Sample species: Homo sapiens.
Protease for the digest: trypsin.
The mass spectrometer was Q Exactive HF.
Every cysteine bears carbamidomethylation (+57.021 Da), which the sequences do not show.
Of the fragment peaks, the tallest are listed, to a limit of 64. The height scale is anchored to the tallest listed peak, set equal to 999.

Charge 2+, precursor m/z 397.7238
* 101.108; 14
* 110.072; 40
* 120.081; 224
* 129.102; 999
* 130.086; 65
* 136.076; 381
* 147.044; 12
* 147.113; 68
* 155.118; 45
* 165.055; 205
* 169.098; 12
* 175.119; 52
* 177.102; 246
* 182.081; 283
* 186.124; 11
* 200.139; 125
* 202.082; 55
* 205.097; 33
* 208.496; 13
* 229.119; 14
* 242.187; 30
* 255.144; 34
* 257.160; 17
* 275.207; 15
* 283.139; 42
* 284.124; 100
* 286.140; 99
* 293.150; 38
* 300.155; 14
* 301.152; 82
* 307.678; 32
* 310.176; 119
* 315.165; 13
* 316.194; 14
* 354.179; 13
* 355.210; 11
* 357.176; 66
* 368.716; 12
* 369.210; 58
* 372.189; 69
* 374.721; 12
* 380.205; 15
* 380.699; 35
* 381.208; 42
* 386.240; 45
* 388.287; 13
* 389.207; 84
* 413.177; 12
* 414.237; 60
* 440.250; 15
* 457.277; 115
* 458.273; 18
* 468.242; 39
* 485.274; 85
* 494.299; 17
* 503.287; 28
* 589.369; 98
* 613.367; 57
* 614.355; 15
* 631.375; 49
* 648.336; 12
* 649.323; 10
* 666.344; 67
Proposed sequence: KGDIAKY, very strong
PTMs: none | Calculated mass: 793.4334 Da | Species: Homo sapiens | Neutral mass: 793.433 Da
Peaks accounted for:
a1: 101.108
imm(Y): 136.076
b2-17: 169.098
y1: 182.081
b2: 186.124
b3-18: 283.139
b3-17: 284.124
GDI internal: 286.140
y2-17: 293.150
DIA internal: 300.155
b3: 301.152
y2: 310.176
GDIA internal: 357.176
y3: 381.208
a4: 386.240
precursor-17^2+: 389.207
b4: 414.237
a5: 457.277
b5-17: 468.242
b5: 485.274
y4: 494.299
b6: 613.367
y6-18: 648.336
y6-17: 649.323
y6: 666.344